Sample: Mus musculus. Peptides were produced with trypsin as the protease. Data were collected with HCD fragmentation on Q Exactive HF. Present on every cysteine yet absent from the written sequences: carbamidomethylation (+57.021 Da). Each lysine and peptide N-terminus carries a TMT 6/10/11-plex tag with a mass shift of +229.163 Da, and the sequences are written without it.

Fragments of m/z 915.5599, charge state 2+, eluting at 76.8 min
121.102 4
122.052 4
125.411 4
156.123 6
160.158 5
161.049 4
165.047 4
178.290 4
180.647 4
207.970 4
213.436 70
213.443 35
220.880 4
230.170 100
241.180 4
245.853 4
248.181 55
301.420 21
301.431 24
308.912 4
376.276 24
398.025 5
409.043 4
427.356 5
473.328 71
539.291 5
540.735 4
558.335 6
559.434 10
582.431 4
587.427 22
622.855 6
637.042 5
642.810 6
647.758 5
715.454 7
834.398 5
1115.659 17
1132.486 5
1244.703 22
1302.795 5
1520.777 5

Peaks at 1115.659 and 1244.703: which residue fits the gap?
The two peaks differ by 129.044; this matches glutamate (E), residue mass 129.043.

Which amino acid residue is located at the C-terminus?
Lysine (K)

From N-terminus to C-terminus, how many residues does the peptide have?
The peptide has 9 residues.

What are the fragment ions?
cleaved tag = 230.170 | y1+ = 376.276 | y2+ = 473.328 | b5++ = 558.335 | a1+ = 559.434 | b1+ = 587.427 | b6++ = 622.855 | y4+ = 715.454 | b5+ = 1115.659 | b6+ = 1244.703

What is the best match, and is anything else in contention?
* KWNLDELPK [0.98]